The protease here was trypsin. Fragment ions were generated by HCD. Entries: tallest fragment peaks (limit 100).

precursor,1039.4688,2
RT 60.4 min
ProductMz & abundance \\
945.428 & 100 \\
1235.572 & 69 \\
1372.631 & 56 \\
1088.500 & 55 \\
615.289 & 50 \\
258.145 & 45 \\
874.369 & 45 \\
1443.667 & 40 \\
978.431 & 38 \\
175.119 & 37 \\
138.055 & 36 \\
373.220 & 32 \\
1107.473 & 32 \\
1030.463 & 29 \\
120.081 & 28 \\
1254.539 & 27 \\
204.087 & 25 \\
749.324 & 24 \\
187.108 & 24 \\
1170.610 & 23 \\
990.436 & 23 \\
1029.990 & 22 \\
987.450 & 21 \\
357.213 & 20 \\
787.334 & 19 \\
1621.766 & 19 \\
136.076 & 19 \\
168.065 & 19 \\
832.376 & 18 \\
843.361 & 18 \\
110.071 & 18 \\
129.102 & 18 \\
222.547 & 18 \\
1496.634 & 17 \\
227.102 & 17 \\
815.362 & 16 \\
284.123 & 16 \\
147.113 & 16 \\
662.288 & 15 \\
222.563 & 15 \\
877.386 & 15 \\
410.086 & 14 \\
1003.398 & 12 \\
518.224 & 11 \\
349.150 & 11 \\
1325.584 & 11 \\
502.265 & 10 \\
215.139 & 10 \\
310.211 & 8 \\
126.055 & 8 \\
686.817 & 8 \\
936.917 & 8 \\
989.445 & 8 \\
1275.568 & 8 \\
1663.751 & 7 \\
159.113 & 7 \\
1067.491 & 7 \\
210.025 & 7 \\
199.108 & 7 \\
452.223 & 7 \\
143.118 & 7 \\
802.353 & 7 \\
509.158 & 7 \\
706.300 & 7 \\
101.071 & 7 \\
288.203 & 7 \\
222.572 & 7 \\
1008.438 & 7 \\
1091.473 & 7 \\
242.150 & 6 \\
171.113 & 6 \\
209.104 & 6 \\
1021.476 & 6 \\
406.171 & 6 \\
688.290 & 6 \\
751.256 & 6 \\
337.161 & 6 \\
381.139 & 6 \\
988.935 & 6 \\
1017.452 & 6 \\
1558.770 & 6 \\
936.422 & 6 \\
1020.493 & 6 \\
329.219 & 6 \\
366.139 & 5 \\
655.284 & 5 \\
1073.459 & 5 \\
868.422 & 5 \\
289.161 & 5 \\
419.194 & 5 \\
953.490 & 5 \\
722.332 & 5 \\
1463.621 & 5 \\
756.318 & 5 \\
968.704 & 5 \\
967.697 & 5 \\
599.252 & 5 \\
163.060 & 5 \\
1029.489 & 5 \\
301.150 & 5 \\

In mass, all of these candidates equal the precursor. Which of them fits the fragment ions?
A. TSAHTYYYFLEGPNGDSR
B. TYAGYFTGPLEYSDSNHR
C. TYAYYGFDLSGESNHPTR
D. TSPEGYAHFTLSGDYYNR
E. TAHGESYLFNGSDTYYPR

The answer is TSPEGYAHFTLSGDYYNR, option D. Matches among the b and y ions: 3 for A, 2 for B, 4 for C, 22 for D and 2 for E.

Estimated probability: 0.99
Peak labels:
ion	m/z
imm H	110.071
imm F	120.081
imm Y	136.076
y(1)	175.119
internal PE-CO	199.108
internal AH	209.104
internal TL	215.139
internal PE	227.102
a(3)	258.145
internal PEG	284.123
y(2)	289.161
y(3)	452.223
internal PEGYA	518.224
y(4)	615.289
internal PEGYAH	655.284
y(11)++	686.817
b(7)-H2O	688.290
b(7)	706.300
y(12)++	722.332
y(6)	787.334
a(8)	815.362
y(14)++	832.376
b(8)	843.361
y(7)	874.369
y(16)-H2O++	936.422
y(16)-NH3++	936.917
y(16)++	945.428
y(8)	987.450
y(17)++	988.935
y(17)++ M+1	989.445
b(9)	990.436
p-H2O++	1030.463
b(10)-H2O	1073.459
y(9)	1088.500
b(10)	1091.473
y(10)	1235.572
y(11)	1372.631
y(12)	1443.667
b(14)	1463.621
y(14)	1663.751